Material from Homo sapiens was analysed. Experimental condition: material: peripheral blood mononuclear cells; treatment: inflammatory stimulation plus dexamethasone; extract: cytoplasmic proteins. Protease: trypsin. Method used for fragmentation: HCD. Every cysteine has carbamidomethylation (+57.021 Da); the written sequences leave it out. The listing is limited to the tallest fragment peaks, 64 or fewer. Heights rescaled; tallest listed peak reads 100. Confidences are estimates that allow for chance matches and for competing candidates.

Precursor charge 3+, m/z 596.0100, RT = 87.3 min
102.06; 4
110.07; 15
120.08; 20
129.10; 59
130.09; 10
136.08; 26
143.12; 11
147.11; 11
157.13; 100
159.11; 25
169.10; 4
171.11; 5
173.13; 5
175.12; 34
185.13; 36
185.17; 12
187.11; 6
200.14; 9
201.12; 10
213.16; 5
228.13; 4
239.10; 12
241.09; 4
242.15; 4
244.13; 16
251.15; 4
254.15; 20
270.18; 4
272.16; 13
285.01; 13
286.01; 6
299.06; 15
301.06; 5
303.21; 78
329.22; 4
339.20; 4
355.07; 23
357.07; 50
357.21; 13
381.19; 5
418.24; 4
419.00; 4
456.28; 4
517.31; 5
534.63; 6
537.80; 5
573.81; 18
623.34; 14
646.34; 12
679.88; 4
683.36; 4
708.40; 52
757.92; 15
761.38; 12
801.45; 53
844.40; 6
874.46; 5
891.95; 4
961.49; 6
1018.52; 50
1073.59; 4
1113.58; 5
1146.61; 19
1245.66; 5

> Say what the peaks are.
102.06 = imm. E; 143.12 = int(GL-CO); 157.13 = a2; 159.11 = int(SV-CO); 169.10 = int(SV-H2O); 171.11 = int(GL); 173.13 = int(LS-CO); 175.12 = y1; 185.13 = b2; 185.17 = int(LV-CO); 187.11 = int(SV); 201.12 = int(LS); 213.16 = int(LV); 244.13 = int(DK); 254.15 = b3-H2O; 270.18 = int(VGL); 272.16 = b3; 303.21 = y2; 357.21 = int(LSVG); 381.19 = y6 2+; 418.24 = y3; 517.31 = y4; 534.63 = y15 3+; 573.81 = y10 2+; 623.34 = y11 2+; 646.34 = y5; 679.88 = y12 2+; 708.40 = y13 2+; 757.92 = y14 2+; 761.38 = y6; 801.45 = y15 2+; 874.46 = y7; 961.49 = y8; 1018.52 = y9; 1146.61 = y10; 1245.66 = y11

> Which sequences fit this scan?
ALSVGLVKGSIDEVDKR (99%)